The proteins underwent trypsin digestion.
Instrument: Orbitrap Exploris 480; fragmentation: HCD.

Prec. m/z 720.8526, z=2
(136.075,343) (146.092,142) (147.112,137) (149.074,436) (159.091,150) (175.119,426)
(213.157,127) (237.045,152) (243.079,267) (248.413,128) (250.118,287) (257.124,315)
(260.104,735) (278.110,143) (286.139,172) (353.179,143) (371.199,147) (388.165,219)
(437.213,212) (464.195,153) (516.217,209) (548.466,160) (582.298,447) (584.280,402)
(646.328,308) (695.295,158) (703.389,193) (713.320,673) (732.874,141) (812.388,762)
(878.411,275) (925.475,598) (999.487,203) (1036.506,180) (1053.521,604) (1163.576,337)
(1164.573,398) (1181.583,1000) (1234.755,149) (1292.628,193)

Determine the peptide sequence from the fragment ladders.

The 2+ precursor ion, m/z 720.8526, has neutral mass 1439.691 Da.

y series, reading in from the C-terminus, initial value water plus a proton (19.018):
y1 175.119: +156.101 = R
y3 437.213: +262.094 = a mass that would fit D + F, or M + M
y4 584.280: +147.067 = F
y5 713.320: +129.040 = E
y6 812.388: +99.068 = V
y7 925.475: +113.087 = L/I
y8 1053.521: +128.046 = Q
y9 1181.583: +128.062 = Q
Beyond the last y ion, up to the whole peptide (MH+): 259.11 = a mass that would fit C(+57.02) + V, or M + Q

b ladder (N-terminus first), start = proton (1.007):
b2 260.104: +259.097 = a mass that would fit C(+57.02) + V, or M + Q
b3 388.165: +128.061 = Q
b4 516.217: +128.052 = Q

These singly charged ions give only part of the sequence: (259.097 Da)QQLVEF(262.094 Da)R. Mass does not tell L from I, so L stands for either.

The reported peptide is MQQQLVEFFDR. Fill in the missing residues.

- MQ: calculated 259.099, observed 259.097
- FD: calculated 262.095, observed 262.094
The whole peptide comes to 1439.687 Da, against 1439.691 measured.

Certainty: firm
Annotated peaks: y1 at 175.119, int(LV) at 213.157, b2-NH3 at 243.079, int(QQ) at 257.124, b2 at 260.104, b3 at 388.165, y3 at 437.213, b4 at 516.217, y9-H2O++ at 582.298, y4 at 584.280, y10-H2O++ at 646.328, y5 at 713.320, y6 at 812.388, y7 at 925.475, y8-NH3 at 1036.506, y8 at 1053.521, y9-H2O at 1163.576, y9-NH3 at 1164.573, y9 at 1181.583, y10-NH3 at 1292.628